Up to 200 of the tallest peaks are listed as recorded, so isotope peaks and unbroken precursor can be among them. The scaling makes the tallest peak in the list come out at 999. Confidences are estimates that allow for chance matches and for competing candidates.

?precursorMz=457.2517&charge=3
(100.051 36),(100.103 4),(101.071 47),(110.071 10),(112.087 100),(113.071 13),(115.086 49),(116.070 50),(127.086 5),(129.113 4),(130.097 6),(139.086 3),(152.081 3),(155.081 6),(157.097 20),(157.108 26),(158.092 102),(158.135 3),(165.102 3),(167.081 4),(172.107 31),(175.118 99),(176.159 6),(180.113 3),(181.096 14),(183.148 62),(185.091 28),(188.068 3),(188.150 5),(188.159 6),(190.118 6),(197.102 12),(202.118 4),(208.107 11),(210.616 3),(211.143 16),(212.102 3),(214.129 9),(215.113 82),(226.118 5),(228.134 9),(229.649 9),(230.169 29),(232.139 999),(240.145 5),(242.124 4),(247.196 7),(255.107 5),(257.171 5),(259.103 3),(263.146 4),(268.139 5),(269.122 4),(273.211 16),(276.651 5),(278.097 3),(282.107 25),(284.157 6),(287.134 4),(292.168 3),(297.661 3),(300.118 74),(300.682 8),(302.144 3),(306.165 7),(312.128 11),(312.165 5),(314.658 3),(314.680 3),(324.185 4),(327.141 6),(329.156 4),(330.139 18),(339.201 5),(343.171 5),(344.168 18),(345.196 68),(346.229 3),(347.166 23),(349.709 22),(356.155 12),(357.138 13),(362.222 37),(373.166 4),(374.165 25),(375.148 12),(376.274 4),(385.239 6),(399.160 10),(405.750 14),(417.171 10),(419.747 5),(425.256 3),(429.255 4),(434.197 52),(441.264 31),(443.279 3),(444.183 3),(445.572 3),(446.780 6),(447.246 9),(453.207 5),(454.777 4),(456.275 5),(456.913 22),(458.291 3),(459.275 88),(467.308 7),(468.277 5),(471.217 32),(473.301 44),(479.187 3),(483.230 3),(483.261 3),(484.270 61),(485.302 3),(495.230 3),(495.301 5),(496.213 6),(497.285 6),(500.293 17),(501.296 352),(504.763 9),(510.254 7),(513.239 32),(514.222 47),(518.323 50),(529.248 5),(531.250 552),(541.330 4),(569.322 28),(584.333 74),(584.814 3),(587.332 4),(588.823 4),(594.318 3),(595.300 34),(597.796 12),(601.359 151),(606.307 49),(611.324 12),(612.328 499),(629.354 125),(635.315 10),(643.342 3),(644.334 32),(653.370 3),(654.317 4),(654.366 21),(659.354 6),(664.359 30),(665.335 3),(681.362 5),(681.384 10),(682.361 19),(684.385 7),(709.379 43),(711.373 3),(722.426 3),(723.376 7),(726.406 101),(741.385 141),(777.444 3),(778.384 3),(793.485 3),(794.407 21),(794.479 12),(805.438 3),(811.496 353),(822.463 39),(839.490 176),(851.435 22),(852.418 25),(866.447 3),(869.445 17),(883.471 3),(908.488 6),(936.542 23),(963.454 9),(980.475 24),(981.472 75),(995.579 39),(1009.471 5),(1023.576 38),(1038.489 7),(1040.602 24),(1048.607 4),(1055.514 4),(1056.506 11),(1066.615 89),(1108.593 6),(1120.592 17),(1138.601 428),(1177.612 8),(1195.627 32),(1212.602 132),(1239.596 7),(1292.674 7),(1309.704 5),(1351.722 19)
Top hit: [TMT6plex]-DRQPLPSDGR
Assignment confidence: high
Molecular formula: C54[13C]4H97N18[15N]O19
Calculated monoisotopic mass: 1368.7313 Da
Mass error: +1.5 ppm
Intensity explained: 75%
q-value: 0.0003
Protein match: Cell adhesion molecule-related/down-regulated by oncogenes (V9GVF2)
Organism: Nematostella vectensis
Neutral mass: 1368.733 Da
Labelled peaks:
ion	m/z
y2+	232.14
y5+	531.25
b3-NH3+	612.33
b8+	1138.60
a5+	811.50
b2+	501.30
b5+	839.49
a3+	601.36
y7+	741.39
b3+	629.35
y1-NH3+	158.09
b4+	726.41
R-NH3 immonium	112.09
y1+	175.12
y2-NH3+	215.11
internal-PSD	300.12
b1+	345.20
internal-PL-CO	183.15
b2-NH3+	484.27
y4+	434.20
Q immonium	101.07
y5-NH3+	514.22
a2+	473.30
b4-NH3+	709.38
a7+	995.58
b5-NH3+	822.46
b7+	1023.58
b9+	1195.63
y5-H2O+	513.24
y6+	644.33
cleaved tag	230.17
internal-PS	185.09
y1-H2O+	157.11
internal-PSD-H2O	282.11
y8-NH3+	852.42
y3+	347.17
b6+	936.54
y8-H2O+	851.44
internal-PS-CO	157.10
y3-NH3+	330.14
b8-H2O+	1120.59
y8+	869.45
internal-PL	211.14
internal-PSDG	357.14
y4-NH3+	417.17
y2-H2O+	214.13
y9-NH3++	504.76
b9-H2O+	1177.61
internal-PLPSD	510.25
y7-H2O+	723.38
internal-QPL	339.20
internal-QP	226.12
internal-RQPL	495.30
internal-PS-H2O	167.08
R immonium	129.11
y3-H2O+	329.16

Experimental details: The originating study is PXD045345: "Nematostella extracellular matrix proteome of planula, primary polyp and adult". Sample organism: Nematostella vectensis. Sample conditions: material: decellularized mesoglea (extracellular matrix). Cleaved with trypsin. Recorded on Q Exactive.